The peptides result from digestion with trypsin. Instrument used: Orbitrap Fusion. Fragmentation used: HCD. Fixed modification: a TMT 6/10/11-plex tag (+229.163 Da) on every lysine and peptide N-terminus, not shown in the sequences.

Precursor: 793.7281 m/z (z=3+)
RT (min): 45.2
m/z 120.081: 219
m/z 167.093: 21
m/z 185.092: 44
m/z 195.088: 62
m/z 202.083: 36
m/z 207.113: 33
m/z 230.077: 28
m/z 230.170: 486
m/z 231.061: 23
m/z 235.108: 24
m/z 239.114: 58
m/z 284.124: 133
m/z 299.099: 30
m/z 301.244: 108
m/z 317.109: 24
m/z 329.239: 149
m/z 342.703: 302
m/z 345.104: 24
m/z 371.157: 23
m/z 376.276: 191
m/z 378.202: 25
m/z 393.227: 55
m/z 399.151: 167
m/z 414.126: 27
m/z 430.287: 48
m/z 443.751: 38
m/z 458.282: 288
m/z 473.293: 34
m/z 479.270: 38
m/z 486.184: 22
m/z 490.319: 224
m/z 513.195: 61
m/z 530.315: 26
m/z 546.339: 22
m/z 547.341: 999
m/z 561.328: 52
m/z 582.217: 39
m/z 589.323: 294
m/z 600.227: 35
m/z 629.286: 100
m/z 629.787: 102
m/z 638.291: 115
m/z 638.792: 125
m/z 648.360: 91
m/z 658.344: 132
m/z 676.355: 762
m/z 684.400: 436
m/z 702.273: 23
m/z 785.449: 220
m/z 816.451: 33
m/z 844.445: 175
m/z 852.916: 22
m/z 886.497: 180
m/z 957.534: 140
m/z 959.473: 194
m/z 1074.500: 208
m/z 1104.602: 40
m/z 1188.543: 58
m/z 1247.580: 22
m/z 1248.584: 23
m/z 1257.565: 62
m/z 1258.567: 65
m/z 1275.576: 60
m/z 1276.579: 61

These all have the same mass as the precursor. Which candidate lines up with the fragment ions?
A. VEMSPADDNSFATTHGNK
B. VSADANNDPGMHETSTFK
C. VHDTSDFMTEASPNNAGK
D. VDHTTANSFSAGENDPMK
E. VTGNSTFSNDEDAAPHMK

A, which is VEMSPADDNSFATTHGNK. Count of matched b and y ions: 21 for A, 2 for B, 2 for C, 2 for D and 3 for E.

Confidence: 0.99
What each peak is:
120.081,imm F
167.093,HG-CO internal
185.092,SP internal
195.088,HG internal
202.083,NS internal
207.113,SF-CO internal
230.077,DN internal
230.170,intact tag
231.061,DD internal
235.108,SF internal
239.114,TH internal
284.124,PAD internal
299.099,DNS-H2O internal
301.244,a_1
317.109,DNS internal
329.239,b_1
342.703,y_4++
345.104,DDN internal
371.157,SPAD internal
376.276,y_1
393.227,y_5++
399.151,PADD internal
430.287,a_2
443.751,y_6++
458.282,b_2
473.293,y_2-NH3
479.270,y_7++
490.319,y_2
513.195,PADDN internal
530.315,y_3-NH3
547.341,y_3
561.328,a_3
589.323,b_3
600.227,PADDNS internal
648.360,a_4
658.344,b_4-H2O
676.355,b_4
684.400,y_4
785.449,y_5
816.451,a_6
844.445,b_6
886.497,y_6
957.534,y_7
959.473,b_7
1074.500,b_8
1104.602,y_8
1188.543,b_9
1247.580,a_10
1248.584,a_10 iso1
1257.565,b_10-H2O
1258.567,b_10-H2O iso1
1275.576,b_10
1276.579,b_10 iso1